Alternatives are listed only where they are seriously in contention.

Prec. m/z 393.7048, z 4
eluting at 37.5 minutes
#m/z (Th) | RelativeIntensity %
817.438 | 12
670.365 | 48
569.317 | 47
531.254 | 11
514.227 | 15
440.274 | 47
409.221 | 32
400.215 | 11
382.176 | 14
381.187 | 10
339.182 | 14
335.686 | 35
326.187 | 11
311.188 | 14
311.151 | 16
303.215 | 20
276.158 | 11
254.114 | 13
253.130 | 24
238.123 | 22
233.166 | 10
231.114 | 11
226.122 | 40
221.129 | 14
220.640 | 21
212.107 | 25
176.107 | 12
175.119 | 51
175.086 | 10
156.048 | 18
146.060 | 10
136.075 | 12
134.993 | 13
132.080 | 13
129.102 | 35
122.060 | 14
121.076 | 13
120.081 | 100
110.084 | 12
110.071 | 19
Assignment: (fo)-NKQDQLFTEHKR - good, 85%
Mods: formylation on the N-terminus
Monoisotopic mass: 1570.7852 Da
Mass error: +3.1 ppm
Cleavages seen: 8 of 11
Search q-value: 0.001
Source protein: GATOR2 complex protein WDR24 (WDR24, Q96S15)
Residues: 110-121
Protein's organism: Homo sapiens
Peaks accounted for: 175.119 = y1+, 303.215 = y2+, 440.274 = y3+, 220.640 = y3++, 569.317 = y4+, 670.365 = y5+, 335.686 = y5++, 817.438 = y6+, 409.221 = y6++, 136.075 = b2++, 514.227 = b4+, 276.158 = y4-H2O++, 400.215 = y6-H2O++, 253.130 = b2-H2O+, 254.114 = b2-NH3+, 381.187 = b3-H2O+, 382.176 = b3-NH3+, 110.071 = immonium H, 120.081 = immonium F

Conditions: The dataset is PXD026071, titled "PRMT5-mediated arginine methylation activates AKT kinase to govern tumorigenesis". This sample is of Homo sapiens origin. Sample conditions: strain: HEK293T; material: cells; genotype: HA-AKT1 overexpression; time: 48 h post transfection; extract: HA immunoprecipitation, AKT1 gel band. The peptides result from digestion with trypsin. Instrument and fragmentation method: Orbitrap Fusion Lumos, HCD.